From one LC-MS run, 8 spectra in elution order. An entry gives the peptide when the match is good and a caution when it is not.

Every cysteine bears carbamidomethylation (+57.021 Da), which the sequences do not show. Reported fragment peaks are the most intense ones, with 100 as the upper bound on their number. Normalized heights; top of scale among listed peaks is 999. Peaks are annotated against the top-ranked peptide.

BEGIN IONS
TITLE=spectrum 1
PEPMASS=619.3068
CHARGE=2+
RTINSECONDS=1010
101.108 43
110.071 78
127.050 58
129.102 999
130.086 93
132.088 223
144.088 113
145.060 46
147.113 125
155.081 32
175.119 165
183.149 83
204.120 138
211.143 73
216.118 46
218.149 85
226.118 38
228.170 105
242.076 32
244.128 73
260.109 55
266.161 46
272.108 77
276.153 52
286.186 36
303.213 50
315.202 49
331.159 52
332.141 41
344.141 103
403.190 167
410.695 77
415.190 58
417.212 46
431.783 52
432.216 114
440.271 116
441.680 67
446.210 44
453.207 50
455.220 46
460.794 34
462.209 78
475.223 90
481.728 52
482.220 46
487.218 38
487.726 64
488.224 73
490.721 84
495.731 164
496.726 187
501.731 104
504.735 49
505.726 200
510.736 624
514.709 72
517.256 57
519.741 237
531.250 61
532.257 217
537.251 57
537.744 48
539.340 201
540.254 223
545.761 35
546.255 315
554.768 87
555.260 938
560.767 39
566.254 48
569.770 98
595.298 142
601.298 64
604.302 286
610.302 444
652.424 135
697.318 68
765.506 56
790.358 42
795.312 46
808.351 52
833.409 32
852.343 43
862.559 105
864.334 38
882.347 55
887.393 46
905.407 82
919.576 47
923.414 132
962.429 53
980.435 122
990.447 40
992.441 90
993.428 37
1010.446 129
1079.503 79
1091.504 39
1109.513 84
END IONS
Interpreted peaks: -
Hits: no reliable match

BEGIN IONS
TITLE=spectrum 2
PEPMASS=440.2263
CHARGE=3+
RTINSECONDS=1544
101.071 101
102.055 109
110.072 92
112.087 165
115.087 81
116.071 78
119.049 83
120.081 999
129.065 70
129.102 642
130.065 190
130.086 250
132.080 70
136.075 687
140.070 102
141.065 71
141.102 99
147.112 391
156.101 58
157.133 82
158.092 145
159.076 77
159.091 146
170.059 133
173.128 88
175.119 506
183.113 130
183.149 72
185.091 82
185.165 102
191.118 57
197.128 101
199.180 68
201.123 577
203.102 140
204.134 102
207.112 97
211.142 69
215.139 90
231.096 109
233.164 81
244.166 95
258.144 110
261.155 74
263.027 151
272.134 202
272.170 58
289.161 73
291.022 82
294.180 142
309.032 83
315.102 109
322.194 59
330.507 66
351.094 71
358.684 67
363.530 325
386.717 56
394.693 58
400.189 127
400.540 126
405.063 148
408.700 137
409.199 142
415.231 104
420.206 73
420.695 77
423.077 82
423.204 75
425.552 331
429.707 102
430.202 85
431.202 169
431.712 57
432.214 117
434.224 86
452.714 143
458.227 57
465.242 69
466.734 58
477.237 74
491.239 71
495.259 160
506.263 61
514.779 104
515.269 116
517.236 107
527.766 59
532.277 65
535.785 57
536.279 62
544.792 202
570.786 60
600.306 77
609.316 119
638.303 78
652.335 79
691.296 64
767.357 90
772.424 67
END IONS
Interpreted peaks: 175.119 [y1], 289.161 [y2], 495.259 [y8^2+], 330.507 [y8^3+], 544.792 [y9^2+], 363.530 [y9^3+], 609.316 [y10^2+], 231.096 [b2], 158.092 [y1-17], 272.134 [y2-17], 429.707 [y7-18^2+], 430.202 [y7-17^2+], 535.785 [y9-18^2+], 536.279 [y9-17^2+], 600.306 [y10-18^2+], 203.102 [a2], 434.224 [p-18^3+], 102.055 [imm. E], 112.087 [imm. R-17]
Hits: {"TEVIPPLIENR, carrying a calcium ion in place of two protons (+37.947 Da) at an undetermined site": "probable"}

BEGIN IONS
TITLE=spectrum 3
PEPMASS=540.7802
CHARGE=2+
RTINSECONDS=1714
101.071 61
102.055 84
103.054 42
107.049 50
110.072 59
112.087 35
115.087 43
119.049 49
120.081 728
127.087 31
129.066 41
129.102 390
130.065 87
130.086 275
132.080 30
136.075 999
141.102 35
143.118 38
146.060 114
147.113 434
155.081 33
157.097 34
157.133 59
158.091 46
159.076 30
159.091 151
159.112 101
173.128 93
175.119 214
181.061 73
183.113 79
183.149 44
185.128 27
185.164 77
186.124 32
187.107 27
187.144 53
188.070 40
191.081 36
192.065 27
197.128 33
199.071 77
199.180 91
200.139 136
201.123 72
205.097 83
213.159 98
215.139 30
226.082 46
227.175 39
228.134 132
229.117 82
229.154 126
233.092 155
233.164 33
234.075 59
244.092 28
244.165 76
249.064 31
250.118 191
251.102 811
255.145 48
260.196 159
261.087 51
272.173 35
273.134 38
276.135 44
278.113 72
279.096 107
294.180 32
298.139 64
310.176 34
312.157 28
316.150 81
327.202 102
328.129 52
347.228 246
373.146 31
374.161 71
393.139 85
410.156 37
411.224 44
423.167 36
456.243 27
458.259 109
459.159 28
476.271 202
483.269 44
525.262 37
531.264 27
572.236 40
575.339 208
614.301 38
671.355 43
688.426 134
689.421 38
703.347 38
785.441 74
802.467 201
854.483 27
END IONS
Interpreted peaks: 147.113 [y1], 260.196 [y2], 347.228 [y3], 476.271 [y4], 575.339 [y5], 688.426 [y6], 802.467 [y7], 483.269 [y8^2+], 279.096 [b2], 393.139 [b3], 129.102 [y1-18], 130.086 [y1-17], 458.259 [y4-18], 785.441 [y7-17], 261.087 [b2-18], 251.102 [a2], 173.128 [SL-28 internal], 183.113 [SL-18 internal], 185.164 [LV-28 internal], 200.139 [NL-28 internal], 201.123 [SL internal], 213.159 [LV internal], 228.134 [NL internal], 229.117 [VE internal], 250.118 [YN-28 internal], 278.113 [YN internal], 298.139 [VES-18 internal], 316.150 [VES internal], 327.202 [NLV internal], 456.243 [NLVE internal], 102.055 [imm. E], 136.075 [imm. Y]
Hits: {"N(+0.98)YNLVESLK": "secure"}

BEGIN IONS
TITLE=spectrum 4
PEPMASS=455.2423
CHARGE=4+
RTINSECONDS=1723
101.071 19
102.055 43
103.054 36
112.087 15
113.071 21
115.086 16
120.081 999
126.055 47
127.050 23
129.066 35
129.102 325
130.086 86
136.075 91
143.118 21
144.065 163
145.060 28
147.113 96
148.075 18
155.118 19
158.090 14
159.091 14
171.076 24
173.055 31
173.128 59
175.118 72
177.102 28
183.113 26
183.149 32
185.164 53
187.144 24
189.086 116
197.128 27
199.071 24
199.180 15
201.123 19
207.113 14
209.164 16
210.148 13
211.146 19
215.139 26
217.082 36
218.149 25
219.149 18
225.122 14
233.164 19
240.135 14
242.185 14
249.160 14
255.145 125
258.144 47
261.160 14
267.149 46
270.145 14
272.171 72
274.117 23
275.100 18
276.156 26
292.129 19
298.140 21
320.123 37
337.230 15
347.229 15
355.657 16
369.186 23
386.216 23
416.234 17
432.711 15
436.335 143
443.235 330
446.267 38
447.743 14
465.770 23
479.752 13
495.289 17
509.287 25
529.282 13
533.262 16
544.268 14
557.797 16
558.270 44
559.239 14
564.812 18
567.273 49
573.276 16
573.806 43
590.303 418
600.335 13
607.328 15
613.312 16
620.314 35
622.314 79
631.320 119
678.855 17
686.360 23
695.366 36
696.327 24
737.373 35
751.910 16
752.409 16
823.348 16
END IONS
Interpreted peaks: 147.113 [y1], 276.156 [y2], 355.657 [y6^2+], 631.320 [y11^2+], 695.366 [y12^2+], 751.910 [y13^2+], 217.082 [b2], 129.102 [y1-18], 130.086 [y1-17], 258.144 [y2-18], 622.314 [y11-18^2+], 686.360 [y12-18^2+], 199.071 [b2-18], 298.140 [b3-18], 189.086 [a2], 102.055 [imm. E], 752.409 [y13^2+ isotope]
Hits: {"DTVIKPLLVEPEGLEK + a calcium ion in place of two protons (+37.947 Da) (site open)": "uncertain"}

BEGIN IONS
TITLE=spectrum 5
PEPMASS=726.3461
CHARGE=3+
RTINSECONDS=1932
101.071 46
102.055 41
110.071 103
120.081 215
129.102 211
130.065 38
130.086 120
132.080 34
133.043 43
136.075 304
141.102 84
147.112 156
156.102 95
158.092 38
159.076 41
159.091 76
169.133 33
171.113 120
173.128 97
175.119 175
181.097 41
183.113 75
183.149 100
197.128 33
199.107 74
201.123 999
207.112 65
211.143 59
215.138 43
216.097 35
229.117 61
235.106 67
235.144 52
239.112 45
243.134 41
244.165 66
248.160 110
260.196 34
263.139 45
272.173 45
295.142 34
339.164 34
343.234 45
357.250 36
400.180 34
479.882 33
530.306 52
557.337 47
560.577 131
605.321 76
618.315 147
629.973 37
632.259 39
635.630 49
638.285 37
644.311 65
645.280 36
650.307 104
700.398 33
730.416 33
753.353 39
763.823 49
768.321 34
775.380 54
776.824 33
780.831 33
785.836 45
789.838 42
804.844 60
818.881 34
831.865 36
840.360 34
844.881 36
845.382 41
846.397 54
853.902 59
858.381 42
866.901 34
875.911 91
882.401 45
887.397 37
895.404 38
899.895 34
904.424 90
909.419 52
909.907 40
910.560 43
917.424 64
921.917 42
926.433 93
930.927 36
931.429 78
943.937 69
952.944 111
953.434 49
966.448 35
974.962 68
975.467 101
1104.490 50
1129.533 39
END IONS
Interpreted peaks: 147.112 [y1], 248.160 [y2], 700.398 [y6], 775.380 [y13^2+], 818.881 [y14^2+], 875.911 [y15^2+], 926.433 [y16^2+], 974.962 [y17^2+], 650.307 [y17^3+], 229.117 [b2], 858.381 [b15^2+], 129.102 [y1-18], 130.086 [y1-17], 343.234 [y3-18], 866.901 [y15-18^2+], 917.424 [y16-18^2+], 966.448 [y17-17^2+], 899.895 [b16-18^2+], 201.123 [a2], 400.180 [PTNS internal], 102.055 [imm. E], 110.071 [imm. H], 975.467 [y17^2+ isotope]
Hits: {"DIPTNSPELEETLTHTITK + a calcium ion in place of two protons (+37.947 Da) (site open)": "probable"}

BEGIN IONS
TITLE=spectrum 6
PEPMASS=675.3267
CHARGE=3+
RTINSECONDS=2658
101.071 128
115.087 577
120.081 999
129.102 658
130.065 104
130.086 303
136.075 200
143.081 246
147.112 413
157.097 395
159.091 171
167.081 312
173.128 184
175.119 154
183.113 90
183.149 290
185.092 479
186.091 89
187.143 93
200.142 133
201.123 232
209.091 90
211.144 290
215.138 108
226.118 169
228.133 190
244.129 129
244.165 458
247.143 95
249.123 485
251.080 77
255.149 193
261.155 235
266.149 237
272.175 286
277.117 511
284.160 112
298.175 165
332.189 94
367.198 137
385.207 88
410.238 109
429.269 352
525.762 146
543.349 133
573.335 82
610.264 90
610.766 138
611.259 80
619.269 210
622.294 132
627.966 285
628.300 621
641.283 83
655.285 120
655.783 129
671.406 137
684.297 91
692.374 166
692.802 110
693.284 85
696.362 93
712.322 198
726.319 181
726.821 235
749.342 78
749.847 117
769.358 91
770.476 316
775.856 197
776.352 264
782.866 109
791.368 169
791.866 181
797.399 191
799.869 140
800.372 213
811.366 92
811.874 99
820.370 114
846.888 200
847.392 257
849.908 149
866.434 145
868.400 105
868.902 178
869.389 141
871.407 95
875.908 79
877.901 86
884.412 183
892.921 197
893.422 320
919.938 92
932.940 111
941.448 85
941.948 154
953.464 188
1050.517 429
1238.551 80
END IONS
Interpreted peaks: 147.112 [y1], 261.155 [y2], 332.189 [y3], 573.335 [y5], 869.389 [y7], 619.269 [y11^2+], 692.802 [y12^2+], 749.342 [y13^2+], 799.869 [y14^2+], 892.921 [y16^2+], 941.448 [y17^2+], 627.966 [y17^3+], 143.081 [b2], 129.102 [y1-18], 130.086 [y1-17], 244.129 [y2-17], 610.264 [y11-18^2+], 610.766 [y11-17^2+], 684.297 [y12-17^2+], 791.368 [y14-17^2+], 884.412 [y16-17^2+], 932.940 [y17-17^2+], 115.087 [a2], 266.149 [PSV-18 internal], 284.160 [PSV internal], 385.207 [PSVT internal], 101.071 [imm. Q], 120.081 [imm. F], 628.300 [y17^3+ isotope], 749.847 [y13^2+ isotope], 791.866 [y14-17^2+ isotope], 800.372 [y14^2+ isotope], 893.422 [y16^2+ isotope], 941.948 [y17^2+ isotope]
Hits: {"AAPSVTLFPPSSEELQANK and a potassium ion in place of a proton (+37.956 Da), position not fixed by the fragments": "probable"}

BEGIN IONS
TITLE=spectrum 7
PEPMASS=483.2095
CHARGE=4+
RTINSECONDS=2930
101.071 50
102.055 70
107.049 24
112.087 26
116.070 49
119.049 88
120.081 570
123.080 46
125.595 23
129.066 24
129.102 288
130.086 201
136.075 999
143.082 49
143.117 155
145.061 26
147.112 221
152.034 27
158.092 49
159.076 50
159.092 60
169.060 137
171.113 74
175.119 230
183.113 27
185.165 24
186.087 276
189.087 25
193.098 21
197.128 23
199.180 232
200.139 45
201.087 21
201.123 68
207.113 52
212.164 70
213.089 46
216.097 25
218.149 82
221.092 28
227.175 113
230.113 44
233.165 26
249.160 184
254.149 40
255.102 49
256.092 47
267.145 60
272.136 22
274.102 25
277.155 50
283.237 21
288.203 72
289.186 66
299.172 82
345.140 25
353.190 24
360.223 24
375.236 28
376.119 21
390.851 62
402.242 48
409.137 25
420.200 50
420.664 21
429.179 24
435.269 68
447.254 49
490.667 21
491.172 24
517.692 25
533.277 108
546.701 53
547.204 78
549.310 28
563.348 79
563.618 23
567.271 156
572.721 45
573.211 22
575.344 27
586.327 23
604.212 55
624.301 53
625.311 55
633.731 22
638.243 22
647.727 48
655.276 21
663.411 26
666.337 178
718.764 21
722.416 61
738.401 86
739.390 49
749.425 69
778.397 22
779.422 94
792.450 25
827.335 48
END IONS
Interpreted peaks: 147.112 [y1], 218.149 [y2], 289.186 [y3], 360.223 [y4], 447.254 [y5], 655.276 [y12^2+], 827.335 [y16^2+], 277.155 [b2], 129.102 [y1-18], 130.086 [y1-17], 200.139 [y2-18], 201.123 [y2-17], 429.179 [y8-18^2+], 249.160 [a2], 230.113 [SAA internal], 256.092 [GSE-18 internal], 274.102 [GSE internal], 345.140 [GSEA internal], 101.071 [imm. Q], 102.055 [imm. E], 120.081 [imm. F], 136.075 [imm. Y]
Hits: {"LYGSEAFATDFQDSAAAK with a calcium ion in place of two protons (+37.947 Da); the site is not settled": "uncertain"}

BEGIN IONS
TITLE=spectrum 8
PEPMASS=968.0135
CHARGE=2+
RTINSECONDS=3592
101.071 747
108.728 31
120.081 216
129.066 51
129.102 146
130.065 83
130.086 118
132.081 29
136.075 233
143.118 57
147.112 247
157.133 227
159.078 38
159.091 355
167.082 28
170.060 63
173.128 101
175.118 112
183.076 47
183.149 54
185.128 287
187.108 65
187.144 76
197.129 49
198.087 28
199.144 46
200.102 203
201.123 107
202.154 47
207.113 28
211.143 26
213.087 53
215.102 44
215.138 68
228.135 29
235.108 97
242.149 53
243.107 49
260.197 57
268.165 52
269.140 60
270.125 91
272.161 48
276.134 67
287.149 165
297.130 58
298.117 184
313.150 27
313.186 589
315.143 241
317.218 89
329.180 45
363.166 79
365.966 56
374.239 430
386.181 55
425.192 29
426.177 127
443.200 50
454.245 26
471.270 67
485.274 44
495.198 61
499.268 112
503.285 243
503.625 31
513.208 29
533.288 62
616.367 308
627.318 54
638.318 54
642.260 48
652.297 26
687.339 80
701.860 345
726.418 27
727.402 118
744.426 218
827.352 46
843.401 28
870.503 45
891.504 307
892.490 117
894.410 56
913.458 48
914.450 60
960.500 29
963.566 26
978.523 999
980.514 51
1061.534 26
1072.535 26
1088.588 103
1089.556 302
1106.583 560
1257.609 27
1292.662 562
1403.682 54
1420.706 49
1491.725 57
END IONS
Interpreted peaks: 147.112 [y1], 260.197 [y2], 317.218 [y3], 374.239 [y4], 503.285 [y5], 616.367 [y6], 744.426 [y7], 978.523 [y9], 1106.583 [y10], 1292.662 [y11], 129.102 [y1-18], 130.086 [y1-17], 485.274 [y5-18], 726.418 [y7-18], 727.402 [y7-17], 1089.556 [y10-17], 638.318 [y11-17^2+], 1403.682 [y12-17], 701.860 [y12-18^2+], 157.133 [IA-28 internal], 185.128 [IA internal], 200.102 [AQ internal], 207.113 [SF-28 internal], 228.135 [GGL internal], 235.108 [SF internal], 242.149 [QL internal], 276.134 [FQ internal], 287.149 [QW-28 internal], 313.186 [IAQ internal], 315.143 [QW internal], 363.166 [QSF internal], 386.181 [AQW internal], 443.200 [QWQ internal], 499.268 [IAQW internal], 101.071 [imm. Q], 120.081 [imm. F], 159.091 [imm. W]
Hits: {"GNRIAQWQSFQLEGGLK picked at isotope +3": "secure"}

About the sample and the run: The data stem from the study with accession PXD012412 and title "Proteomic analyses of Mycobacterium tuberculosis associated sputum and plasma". Species in the dataset: Mycobacterium tuberculosis and Homo sapiens. Conditions of this sample: material: blood plasma; extract: FASP tryptic digest. The sample was digested using trypsin. Note that the data were acquired on Q Exactive with HCD fragmentation.